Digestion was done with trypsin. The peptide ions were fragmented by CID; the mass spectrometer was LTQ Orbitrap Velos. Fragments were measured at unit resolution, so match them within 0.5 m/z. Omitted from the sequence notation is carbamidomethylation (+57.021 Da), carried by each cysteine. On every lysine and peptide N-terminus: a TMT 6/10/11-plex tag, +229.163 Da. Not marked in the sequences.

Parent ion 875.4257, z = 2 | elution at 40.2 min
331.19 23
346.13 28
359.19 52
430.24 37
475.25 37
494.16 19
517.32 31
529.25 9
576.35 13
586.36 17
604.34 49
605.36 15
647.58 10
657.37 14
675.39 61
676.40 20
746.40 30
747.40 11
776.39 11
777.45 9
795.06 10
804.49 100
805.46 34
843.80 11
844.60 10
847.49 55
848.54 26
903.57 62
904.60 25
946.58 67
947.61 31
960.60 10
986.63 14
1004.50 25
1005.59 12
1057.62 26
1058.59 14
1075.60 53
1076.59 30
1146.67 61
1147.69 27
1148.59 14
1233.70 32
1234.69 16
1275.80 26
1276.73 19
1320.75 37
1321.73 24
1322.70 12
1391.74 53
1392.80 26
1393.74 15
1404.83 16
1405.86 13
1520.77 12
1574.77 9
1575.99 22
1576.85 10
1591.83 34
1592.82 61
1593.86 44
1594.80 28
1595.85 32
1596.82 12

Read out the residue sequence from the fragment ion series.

Precursor: m/z 875.4257; charge: 2+; neutral mass: 1748.837 Da.

y-ion series, C-terminus onward, starting at 19.018 (water plus a proton):
y 346.13: +327.11 = a stretch of undetermined residues
y 475.25: +129.12 = E
y 604.34: +129.09 = E
y 746.40: +142.06 = tentatively A + A
y 847.49: +101.09 = T
y 946.58: +99.09 = V
y 1075.60: +129.02 = E
y 1233.70: +158.10 = perhaps A + S, or G + T (order unknown)
y 1320.75: +87.05 = S
y 1391.74: +70.99 = A
Step from the final y ion to the whole peptide (MH+): 358.10 = E with the terminal +229.16

b ions in order from the N-terminus, measured from a proton (1.007):
b1 359.19: +358.18 = E with the terminal +229.16
b2 430.24: +71.05 = A
b3 517.32: +87.08 = S
b 804.49: +287.17 = perhaps M + R, or T + W (order unknown)
b 903.57: +99.08 = V
b 1004.50: +100.93 = T
b 1275.80: +271.30 = perhaps D + R (order unknown)
b 1404.83: +129.03 = E
Remaining mass between the last b ion and MH+ - H2O: 327.00 = a stretch of undetermined residues

These steps get as far as EAS<158.10>EVT<142.06>EE<327.11>, leaving the gaps open.

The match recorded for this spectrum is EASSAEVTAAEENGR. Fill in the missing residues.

158.10: SA, 158.069 by calculation
142.06: AA, 142.074 by calculation
327.11: NGR, 327.166 by calculation
Peptide mass: 1748.838 Da (calculated).

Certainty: near certain, 99%
Assigned peaks: 331.19 = a1; 346.13 = y3; 359.19 = b1; 430.24 = b2; 475.25 = y4; 517.32 = b3; 576.35 = a4; 586.36 = b4-H2O or y5-H2O; 604.34 = y5; 605.36 = y5 iso1; 657.37 = y6-H2O or b5-H2O; 675.39 = y6 or b5; 746.40 = y7; 747.40 = y7 iso1; 776.39 = a6; 804.49 = b6; 805.46 = b6 iso1; 847.49 = y8; 848.54 = y8 iso1; 903.57 = b7; 904.60 = b7 iso1; 946.58 = y9; 947.61 = y9 iso1; 986.63 = b8-H2O; 1004.50 = b8; 1005.59 = b8 iso1; 1057.62 = b9-H2O or y10-H2O; 1075.60 = y10; 1076.59 = y10 iso1; 1146.67 = y11 or b10; 1233.70 = y12; 1234.69 = y12 iso1; 1275.80 = b11; 1276.73 = b11 iso1; 1320.75 = y13; 1321.73 = y13 iso1; 1391.74 = y14; 1392.80 = y14 iso1; 1404.83 = b12; 1405.86 = b12 iso1